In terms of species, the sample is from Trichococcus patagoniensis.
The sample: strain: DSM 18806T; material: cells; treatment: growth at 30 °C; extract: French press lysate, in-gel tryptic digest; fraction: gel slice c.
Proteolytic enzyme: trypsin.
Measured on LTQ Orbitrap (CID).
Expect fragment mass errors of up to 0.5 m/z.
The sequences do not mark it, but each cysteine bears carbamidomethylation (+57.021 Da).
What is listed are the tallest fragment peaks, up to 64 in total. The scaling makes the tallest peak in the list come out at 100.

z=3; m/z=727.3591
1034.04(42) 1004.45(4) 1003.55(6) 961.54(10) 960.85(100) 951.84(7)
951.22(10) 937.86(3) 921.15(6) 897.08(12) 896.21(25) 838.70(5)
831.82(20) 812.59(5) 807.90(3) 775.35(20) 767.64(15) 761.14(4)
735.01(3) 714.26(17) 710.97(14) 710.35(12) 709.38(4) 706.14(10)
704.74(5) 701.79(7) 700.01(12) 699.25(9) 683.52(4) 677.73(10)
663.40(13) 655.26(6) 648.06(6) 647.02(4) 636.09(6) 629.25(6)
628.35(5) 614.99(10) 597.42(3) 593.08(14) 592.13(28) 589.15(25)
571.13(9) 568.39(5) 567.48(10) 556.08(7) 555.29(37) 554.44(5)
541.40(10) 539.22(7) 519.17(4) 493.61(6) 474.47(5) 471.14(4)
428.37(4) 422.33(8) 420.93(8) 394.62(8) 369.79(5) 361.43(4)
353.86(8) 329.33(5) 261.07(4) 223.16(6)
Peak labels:
y5+: 567.48
y6+: 714.26
y10++: 589.15
y12++: 710.35
y14++: 831.82
y15++: 896.21
y16++: 960.85
y17++: 1034.04
b2+: 261.07
b4+: 519.17
b11++: 677.73
y5+ iso1: 568.39
Candidates: {"IFEEELQDLHVLFSEM[Oxidation]GK": 0.99}
Formula: C98H150N22O32S
Cleavages seen: 9 of 17
Measured neutral mass: 2179.055 Da
Residues the ladder does not order: E5-L6, Q7-D8, L9-V11, S14-K18